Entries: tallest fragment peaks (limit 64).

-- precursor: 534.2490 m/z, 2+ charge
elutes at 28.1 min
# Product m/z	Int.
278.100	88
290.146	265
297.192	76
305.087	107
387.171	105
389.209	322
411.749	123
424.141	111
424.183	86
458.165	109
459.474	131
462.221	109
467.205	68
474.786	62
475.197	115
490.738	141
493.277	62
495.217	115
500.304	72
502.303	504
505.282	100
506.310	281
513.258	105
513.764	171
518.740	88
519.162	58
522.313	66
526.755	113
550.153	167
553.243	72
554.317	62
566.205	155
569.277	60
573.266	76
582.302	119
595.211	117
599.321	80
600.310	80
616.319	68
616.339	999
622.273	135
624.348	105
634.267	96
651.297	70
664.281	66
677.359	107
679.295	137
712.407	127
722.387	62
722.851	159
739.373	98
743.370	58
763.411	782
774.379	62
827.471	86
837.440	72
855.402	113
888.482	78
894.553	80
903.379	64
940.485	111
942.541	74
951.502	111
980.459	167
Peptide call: SGC[+57.0215]FNLVDR
Confidence: 99%
Intensity explained: 43%; Backbone bonds with an ion: 7 of 8; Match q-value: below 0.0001; Organism: Caulobacter vibrioides; Observed mass: 1066.483 Da; Order taken from the database: D8-R9
Assigned peaks: 290.146: y2, 305.087: b3, 389.209: y3, 462.221: y7^2, 490.738: y8^2, 502.303: y4, 566.205: b5, 599.321: y5-17, 616.339: y5, 651.297: a6, 679.295: b6, 763.411: y6, 980.459: y8

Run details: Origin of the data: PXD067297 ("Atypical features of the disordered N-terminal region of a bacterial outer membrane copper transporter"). Species sampled: Caulobacter vibrioides NA1000. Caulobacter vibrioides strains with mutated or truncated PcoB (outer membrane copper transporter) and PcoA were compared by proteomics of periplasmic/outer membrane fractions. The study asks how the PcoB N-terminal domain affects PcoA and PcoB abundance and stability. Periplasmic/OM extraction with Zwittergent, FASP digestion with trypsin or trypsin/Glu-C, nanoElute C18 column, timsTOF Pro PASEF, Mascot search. The sample: strain: NA1000; medium: PYE. Peptides were generated by digestion with trypsin. Data acquired on timsTOF Pro.